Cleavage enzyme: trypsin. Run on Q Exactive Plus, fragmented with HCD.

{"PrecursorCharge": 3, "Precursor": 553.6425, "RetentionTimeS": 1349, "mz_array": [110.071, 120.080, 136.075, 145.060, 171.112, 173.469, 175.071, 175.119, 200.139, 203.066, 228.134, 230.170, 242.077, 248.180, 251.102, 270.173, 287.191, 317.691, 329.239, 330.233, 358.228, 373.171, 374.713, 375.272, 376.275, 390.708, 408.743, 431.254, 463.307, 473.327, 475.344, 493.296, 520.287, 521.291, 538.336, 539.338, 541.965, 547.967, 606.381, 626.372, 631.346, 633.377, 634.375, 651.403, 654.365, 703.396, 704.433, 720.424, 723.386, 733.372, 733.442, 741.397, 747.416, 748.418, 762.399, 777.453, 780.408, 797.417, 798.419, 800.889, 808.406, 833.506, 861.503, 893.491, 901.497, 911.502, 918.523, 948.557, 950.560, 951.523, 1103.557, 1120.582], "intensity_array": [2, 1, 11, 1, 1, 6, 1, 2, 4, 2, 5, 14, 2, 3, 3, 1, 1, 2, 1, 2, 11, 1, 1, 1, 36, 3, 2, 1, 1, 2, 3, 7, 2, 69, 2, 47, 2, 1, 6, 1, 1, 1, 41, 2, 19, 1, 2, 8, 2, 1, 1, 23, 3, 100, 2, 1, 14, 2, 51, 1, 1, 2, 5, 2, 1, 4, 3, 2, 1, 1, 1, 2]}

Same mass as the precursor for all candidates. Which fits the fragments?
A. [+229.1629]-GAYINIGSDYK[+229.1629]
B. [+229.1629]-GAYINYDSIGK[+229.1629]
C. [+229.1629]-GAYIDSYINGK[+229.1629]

Final answer: A, [+229.1629]-GAYINIGSDYK[+229.1629]. Counting the matched b and y ions gives 15 for A, 7 for B and 5 for C.

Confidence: confident
Fragment annotation: 376.28 -> y1 | 539.34 -> y2 | 270.17 -> y2²⁺ | 654.37 -> y3 | 741.40 -> y4 | 798.42 -> y5 | 911.50 -> y6 | 287.19 -> b1 | 358.23 -> b2 | 521.29 -> b3 | 634.38 -> b4 | 748.42 -> b5 | 861.50 -> b6 | 918.52 -> b7 | 1120.58 -> b9 | 723.39 -> y4-H2O | 780.41 -> y5-H2O | 390.71 -> y5-H2O²⁺ | 893.49 -> y6-H2O | 901.50 -> b7-NH3 | 1103.56 -> b9-NH3 | 330.23 -> a2 | 493.30 -> a3 | 606.38 -> a4 | 720.42 -> a5 | 833.51 -> a6 | 547.97 -> precursor-NH3³⁺ | 145.06 -> internal GS | 171.11 -> internal IG | 175.07 -> internal SD-CO | 200.14 -> internal IN-CO | 203.07 -> internal SD | 228.13 -> internal IN | 373.17 -> internal IGSD | 136.08 -> Imm-Y | 230.17 -> tag ion